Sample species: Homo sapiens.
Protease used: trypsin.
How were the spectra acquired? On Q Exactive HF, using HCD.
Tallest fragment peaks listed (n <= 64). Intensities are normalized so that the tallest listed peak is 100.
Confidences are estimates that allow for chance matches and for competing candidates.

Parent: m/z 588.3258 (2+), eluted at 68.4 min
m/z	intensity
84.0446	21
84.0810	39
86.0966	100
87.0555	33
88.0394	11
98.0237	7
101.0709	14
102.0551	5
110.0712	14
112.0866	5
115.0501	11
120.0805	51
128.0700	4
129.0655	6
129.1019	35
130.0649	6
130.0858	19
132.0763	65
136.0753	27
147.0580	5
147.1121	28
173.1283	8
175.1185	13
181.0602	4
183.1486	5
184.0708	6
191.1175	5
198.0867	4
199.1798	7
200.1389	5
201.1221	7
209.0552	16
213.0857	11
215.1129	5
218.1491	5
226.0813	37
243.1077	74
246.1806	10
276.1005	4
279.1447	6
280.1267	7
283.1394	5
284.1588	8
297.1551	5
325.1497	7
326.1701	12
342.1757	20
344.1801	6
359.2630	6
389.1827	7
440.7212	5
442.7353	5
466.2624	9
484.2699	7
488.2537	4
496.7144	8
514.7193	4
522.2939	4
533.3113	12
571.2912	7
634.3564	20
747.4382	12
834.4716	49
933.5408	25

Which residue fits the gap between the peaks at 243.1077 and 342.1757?
The two peaks differ by 99.0680; this matches valine (V), residue mass 99.0684.

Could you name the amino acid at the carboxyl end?
Residue: lysine (K).

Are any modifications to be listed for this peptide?
Yes. Reportable: propionamide on C7.

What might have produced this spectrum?
#1 NQVSLTC(pam)LVK	99%

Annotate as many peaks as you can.
L/I immonium at 86.10; b2 at 243.11; y7 at 834.47; K-NH3 immonium at 84.08; b2-NH3 at 226.08; y1-H2O at 129.10; a1 at 87.06; y1 at 147.11; y8 at 933.54; Q-NH3 immonium at 84.04; b3 at 342.18; y5 at 634.36; y1-NH3 at 130.09; Q immonium at 101.07; y6 at 747.44; y4 at 533.31; y2 at 246.18; internal SL-CO at 173.13; internal SL at 201.12; internal LTC(pam) at 389.18; b3-NH3 at 325.15; y3 at 359.26; a2 at 215.11; internal TC(pam) at 276.10; internal TC(pam)LV at 488.25; y9-H2O^2+ at 522.29

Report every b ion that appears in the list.
b2 and b3.

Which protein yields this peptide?
Immunoglobulin gamma-1 heavy chain (P0DOX5), residues 363 to 372 (other genes whose proteins hold it: 4).

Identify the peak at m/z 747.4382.
m/z: 747.4382 | Ion: y6 | Description: the last 6 residues (LTCLVK), charge 1+